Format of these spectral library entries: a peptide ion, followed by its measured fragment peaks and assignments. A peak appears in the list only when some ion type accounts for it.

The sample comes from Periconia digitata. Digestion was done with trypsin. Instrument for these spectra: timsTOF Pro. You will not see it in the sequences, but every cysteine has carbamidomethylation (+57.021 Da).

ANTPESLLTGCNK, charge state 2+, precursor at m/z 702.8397
287.131   2 = b3+
403.171   1 = y3-H2O+
478.207   5 = y4+
579.254   15 = y5+
582.242   3 = b6-H2O+
675.307   3 = y6-NH3+
692.335   10 = y6+
695.332   9 = b7-H2O+
805.420   7 = y7+
874.439   1 = y8-H2O+
892.448   9 = y8+
1003.482   1 = y9-H2O+
1021.491   6 = y9+
1118.546   100 = y10+
1219.583   18 = y11+
Match probability: 0.99

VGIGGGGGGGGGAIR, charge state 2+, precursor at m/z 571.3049
288.197   1 = y2+
327.197   1 = b4+
351.185   2 = y9++
408.204   1 = y11++
513.264   2 = y14-NH3++
521.766   7 = y14++
530.303   3 = y6+
537.273   1 = b8-H2O+
562.297   5 = prec-H2O++
562.788   14 = prec-NH3++
587.319   12 = y7+
644.345   9 = y8+
701.368   13 = y9+
758.384   24 = y10+
815.409   38 = y11+
872.425   93 = y12+
967.503   3 = b14+
1042.540   8 = y14+
1141.593   100 = prec+
Match probability: 0.99